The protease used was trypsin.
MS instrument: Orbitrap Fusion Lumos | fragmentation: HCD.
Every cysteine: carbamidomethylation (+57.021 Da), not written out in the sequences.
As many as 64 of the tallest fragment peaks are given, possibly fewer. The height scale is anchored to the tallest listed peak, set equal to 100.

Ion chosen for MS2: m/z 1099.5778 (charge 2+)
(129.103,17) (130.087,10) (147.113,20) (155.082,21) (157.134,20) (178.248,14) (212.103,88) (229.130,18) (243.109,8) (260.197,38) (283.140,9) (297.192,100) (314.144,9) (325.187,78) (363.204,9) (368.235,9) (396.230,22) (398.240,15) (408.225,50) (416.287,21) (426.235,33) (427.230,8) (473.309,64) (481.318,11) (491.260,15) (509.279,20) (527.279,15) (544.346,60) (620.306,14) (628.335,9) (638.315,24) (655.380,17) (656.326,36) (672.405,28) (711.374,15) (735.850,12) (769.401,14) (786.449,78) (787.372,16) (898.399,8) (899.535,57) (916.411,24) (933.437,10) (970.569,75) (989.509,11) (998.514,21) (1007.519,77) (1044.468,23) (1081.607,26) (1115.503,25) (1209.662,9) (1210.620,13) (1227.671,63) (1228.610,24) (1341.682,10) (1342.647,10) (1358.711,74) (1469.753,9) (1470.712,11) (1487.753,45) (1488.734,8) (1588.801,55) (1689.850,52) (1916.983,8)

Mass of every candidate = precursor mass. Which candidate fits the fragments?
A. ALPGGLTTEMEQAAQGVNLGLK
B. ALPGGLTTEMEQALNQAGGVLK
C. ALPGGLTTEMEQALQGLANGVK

Answer: B, ALPGGLTTEMEQALNQAGGVLK. The counts of b and y ions that match are 14 for A, 16 for B and 13 for C.

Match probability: 99%
Peak identities: 129.103 (y(1)-H2O), 130.087 (y(1)-NH3), 147.113 (y(1)), 155.082 (int(PG)), 157.134 (a(2)), 212.103 (int(PGG)), 243.109 (int(NQ)), 260.197 (y(2)), 314.144 (int(NQA)), 325.187 (int(LPGG)), 416.287 (y(4)), 426.235 (int(PGGLT)), 427.230 (int(QALN)), 473.309 (y(5)), 544.346 (y(6)), 655.380 (y(7)-NH3), 672.405 (y(7)), 786.449 (y(8)), 899.535 (y(9)), 970.569 (y(10)), 998.514 (y(20)-H2O(2+)), 1007.519 (y(20)(2+)), 1081.607 (y(11)-NH3), 1209.662 (y(12)-H2O), 1227.671 (y(12)), 1341.682 (y(13)-NH3), 1358.711 (y(13)), 1469.753 (y(14)-H2O), 1487.753 (y(14)), 1588.801 (y(15)), 1689.850 (y(16)), 1916.983 (y(19))